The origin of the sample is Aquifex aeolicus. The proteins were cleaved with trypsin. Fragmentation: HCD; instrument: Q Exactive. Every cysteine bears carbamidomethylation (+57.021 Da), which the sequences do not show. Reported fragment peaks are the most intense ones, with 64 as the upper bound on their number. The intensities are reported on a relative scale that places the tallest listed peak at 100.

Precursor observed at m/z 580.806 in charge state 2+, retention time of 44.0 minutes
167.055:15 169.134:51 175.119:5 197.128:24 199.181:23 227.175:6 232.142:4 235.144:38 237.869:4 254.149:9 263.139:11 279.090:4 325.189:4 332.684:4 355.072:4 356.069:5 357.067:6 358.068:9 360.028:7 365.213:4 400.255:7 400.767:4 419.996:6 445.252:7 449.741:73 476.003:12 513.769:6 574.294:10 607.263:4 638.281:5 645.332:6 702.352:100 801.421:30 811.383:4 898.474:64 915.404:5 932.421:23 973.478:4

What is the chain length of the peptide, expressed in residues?
It contains 11 residues.

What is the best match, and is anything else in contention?
YVPVGAEQAAR
Confidence: secure

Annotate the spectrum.
702.35 = y7+; 449.74 = y9++; 898.47 = y9+; 169.13 = VP-CO internal; 235.14 = a2+; 801.42 = y8+; 197.13 = VP internal; 263.14 = b2+; 574.29 = y5+; 254.15 = PVG internal; 445.25 = y4+; 645.33 = y6+; 175.12 = y1+; 325.19 = PVGA internal

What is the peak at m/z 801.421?
The ion observed at m/z 801.421 is y8+. It represents the last 8 residues (VGAEQAAR), charge 1+.

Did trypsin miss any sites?
No site was missed.